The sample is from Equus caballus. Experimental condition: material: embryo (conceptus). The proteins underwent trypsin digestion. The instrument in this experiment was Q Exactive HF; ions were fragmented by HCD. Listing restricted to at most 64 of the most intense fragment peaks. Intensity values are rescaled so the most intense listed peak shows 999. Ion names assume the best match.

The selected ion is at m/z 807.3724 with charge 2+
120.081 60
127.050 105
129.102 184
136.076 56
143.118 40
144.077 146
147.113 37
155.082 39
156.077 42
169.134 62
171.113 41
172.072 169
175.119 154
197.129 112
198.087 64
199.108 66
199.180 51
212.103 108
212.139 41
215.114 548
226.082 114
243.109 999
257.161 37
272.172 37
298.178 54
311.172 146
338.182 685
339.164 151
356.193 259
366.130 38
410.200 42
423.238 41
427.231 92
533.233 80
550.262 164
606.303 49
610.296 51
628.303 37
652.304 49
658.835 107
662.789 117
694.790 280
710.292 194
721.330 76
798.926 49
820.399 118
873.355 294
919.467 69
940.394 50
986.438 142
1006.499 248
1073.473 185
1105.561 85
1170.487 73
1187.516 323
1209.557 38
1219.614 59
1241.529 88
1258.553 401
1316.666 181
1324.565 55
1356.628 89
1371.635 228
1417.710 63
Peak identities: y1 = 175.119, y2 = 338.182, y4 = 550.262, y5 = 710.292, y6 = 873.355, y7 = 986.438, y8 = 1073.473, y9 = 1187.516, y10 = 1258.553, y11 = 1371.635, b1 = 172.072, b2 = 243.109, b3 = 356.193, b4 = 427.231, b6 = 628.303, y4-17 = 533.233, y9-17 = 1170.487, y10-17 = 1241.529, b2-17 = 226.082, b3-17 = 339.164, b4-17 = 410.200, b6-18 = 610.296, a1 = 144.077, a2 = 215.114, imm. Y = 136.076
Best match: (cam)-NALANSLYC(cam)PDYR [fairly confident, 85%]
PTMs: carbamidomethylation on the N-terminus and carbamidomethylation on C9 | Calculated monoisotopic mass: 1612.7304 Da | Mass error: -0.1 ppm | Explained intensity: 64% | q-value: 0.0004 | Observed mass: 1612.730 Da